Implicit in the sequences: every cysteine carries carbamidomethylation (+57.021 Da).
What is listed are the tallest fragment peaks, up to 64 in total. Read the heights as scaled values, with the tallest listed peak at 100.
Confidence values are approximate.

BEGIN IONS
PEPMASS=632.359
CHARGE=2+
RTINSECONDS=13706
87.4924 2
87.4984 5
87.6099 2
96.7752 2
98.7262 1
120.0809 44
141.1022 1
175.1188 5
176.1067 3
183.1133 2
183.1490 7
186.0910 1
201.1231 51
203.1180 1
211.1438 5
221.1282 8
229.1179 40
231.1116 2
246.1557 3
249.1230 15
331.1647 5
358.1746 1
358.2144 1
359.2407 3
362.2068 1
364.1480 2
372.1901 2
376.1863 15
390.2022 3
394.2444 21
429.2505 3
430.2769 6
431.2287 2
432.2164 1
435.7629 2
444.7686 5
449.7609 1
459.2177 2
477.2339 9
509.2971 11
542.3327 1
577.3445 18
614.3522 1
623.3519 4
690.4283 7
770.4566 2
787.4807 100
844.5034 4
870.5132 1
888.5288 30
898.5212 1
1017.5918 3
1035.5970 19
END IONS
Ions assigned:
175.12,y(1)
246.16,y(2)
359.24,y(3)
430.28,y(4)
577.34,y(5)
690.43,y(6)
787.48,y(7)
394.24,y(7)^2+
888.53,y(8)
444.77,y(8)^2+
1035.60,y(9)
229.12,b(2)
376.19,b(3)
477.23,b(4)
770.46,y(7)-NH3
870.51,y(8)-H2O
435.76,y(8)-H2O^2+
1017.59,y(9)-H2O
509.30,y(9)-H2O^2+
358.17,b(3)-H2O
201.12,a(2)
623.35,precursor-H2O^2+
183.15,int PL-CO
211.14,int PL
221.13,int FT-CO
231.11,int FT-H2O
249.12,int FT
358.21,int PLF
362.21,int LFT
429.25,int PLFA
542.33,int PLFAI
120.08,F immonium
ID: DLFTPLFAIAR
Reliability: probable
Lower-ranked matches: DLFTPIFAIAR [unlikely]
PTMs: none; Calculated monoisotopic mass: 1262.7023 Da; Share of listed intensity explained: 91%; Observed mass: 1262.703 Da

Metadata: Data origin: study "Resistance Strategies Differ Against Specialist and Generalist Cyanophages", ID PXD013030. Conditions of this sample: organism: Synechococcus; treatment: cyanophage infection. The peptides result from digestion with trypsin. Acquisition: HCD on Q Exactive.